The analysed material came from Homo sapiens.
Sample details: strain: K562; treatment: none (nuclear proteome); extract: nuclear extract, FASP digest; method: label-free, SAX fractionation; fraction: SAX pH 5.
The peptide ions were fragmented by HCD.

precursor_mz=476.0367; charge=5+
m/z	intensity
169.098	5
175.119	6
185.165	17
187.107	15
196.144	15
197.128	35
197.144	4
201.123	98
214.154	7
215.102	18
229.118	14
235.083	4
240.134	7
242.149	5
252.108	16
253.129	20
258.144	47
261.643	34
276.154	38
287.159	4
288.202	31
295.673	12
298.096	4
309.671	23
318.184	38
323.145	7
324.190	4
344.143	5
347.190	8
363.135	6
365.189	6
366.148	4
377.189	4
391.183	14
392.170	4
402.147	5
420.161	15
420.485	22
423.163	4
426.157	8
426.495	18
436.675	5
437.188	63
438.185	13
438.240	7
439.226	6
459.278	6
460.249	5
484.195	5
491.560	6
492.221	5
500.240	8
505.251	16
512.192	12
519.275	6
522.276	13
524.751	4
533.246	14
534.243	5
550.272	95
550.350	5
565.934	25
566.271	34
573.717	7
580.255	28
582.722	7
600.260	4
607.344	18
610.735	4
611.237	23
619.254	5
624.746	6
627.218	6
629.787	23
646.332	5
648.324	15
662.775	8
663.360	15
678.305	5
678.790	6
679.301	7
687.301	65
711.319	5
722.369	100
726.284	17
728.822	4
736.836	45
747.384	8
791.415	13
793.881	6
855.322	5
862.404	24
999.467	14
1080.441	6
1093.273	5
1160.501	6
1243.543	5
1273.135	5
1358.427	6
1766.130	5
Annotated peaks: 276.15: y2+; 391.18: y3+; 519.28: y4+; 648.32: y5+; 747.38: y6+; 862.40: y7+; 999.47: y8+; 500.24: y8++; 580.26: y9++; 629.79: y10++; 687.30: y11++; 736.84: y12++; 491.56: y12+++; 323.15: b3+; 437.19: b4+; 550.27: b5+; 663.36: b6+; 791.42: b7+; 258.14: y2-H2O+; 365.19: y6-H2O++; 678.79: y11-NH3++; 420.16: b4-NH3+; 533.25: b5-NH3+; 646.33: b6-NH3+; 522.28: a5+; 344.14: internal DVE; 366.15: internal NHN; 512.19: internal DVC[Carbamidomethyl]H
Peptide: ANHNILQIVDVC[Carbamidomethyl]HDVEKDEK
How sure: very strong
PTMs: carbamidomethylation on C12 | Elemental formula: C100H162N30O35S | Intensity explained: 40% | Protein: Probable ATP-dependent RNA helicase DDX5 (DDX5, P17844) | Position in protein: 309-328 | Taxon: Homo sapiens | Measured neutral mass: 2375.147 Da | Stretches of unproven order: A1-H3, E19-K20